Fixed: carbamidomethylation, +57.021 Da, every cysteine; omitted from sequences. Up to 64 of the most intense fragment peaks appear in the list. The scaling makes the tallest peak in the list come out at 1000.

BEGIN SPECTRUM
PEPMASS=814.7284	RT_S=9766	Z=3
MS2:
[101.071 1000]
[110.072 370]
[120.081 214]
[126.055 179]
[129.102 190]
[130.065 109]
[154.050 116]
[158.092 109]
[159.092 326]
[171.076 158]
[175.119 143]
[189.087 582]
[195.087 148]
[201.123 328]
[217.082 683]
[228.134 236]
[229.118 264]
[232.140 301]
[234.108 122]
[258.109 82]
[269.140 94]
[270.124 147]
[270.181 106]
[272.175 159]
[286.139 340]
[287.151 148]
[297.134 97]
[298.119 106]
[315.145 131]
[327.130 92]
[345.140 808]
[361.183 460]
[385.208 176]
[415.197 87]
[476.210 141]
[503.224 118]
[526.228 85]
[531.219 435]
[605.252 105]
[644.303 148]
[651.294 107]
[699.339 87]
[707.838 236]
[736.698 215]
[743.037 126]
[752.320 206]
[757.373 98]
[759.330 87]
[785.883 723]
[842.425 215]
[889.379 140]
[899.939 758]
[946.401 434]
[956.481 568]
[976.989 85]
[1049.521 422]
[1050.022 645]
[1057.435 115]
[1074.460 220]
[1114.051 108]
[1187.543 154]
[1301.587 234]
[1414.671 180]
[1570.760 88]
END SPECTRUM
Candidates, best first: {"SEQWIDIGVLNLQGHFEDEGR": "99%"}
Modifications: none
Elemental formula: C107H160N30O36
Precursor error: +0.9 ppm
Explained intensity: 86%
Protein: BMA-TTR-41 (bma-ttr-41, A0A0H5SAB8)
Measured neutral mass: 2441.163 Da
Stretches of unproven order: S1-E2
Annotated peaks: [(175.119, "y1"), (232.140, "y2"), (361.183, "y3"), (476.210, "y4"), (605.252, "y5"), (752.320, "y6"), (889.379, "y7"), (946.401, "y8"), (1074.460, "y9"), (1187.543, "y10"), (1301.587, "y11"), (651.294, "y11^2"), (1414.671, "y12"), (707.838, "y12^2"), (757.373, "y13^2"), (1570.760, "y14"), (785.883, "y14^2"), (842.425, "y15^2"), (899.939, "y16^2"), (956.481, "y17^2"), (1049.521, "y18^2"), (217.082, "b2"), (345.140, "b3"), (531.219, "b4"), (644.303, "b5"), (759.330, "b6"), (158.092, "y1-NH3"), (1057.435, "y9-NH3"), (327.130, "b3-H2O"), (189.087, "a2"), (503.224, "a4"), (195.087, "internal GH"), (201.123, "internal ID-CO"), (228.134, "internal LN"), (229.118, "internal ID"), (258.109, "internal EQ"), (270.181, "internal IGV"), (286.139, "internal DIG"), (287.151, "internal QW-CO"), (315.145, "internal QW"), (385.208, "internal DIGV"), (415.197, "internal WID"), (101.071, "immonium Q"), (110.072, "immonium H"), (120.081, "immonium F"), (159.092, "immonium W"), (1050.022, "y18^2 13C")]

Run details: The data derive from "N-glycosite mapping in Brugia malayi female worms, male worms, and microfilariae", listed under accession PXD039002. The sample was taken from Brugia malayi. The sample: material: whole worms; time: adult male; treatment: PNGase F deglycosylation in 18O water; extract: total tryptic peptides (no enrichment). The peptides come from proteins digested with trypsin. The mass spectrometer used for acquisition was Q Exactive.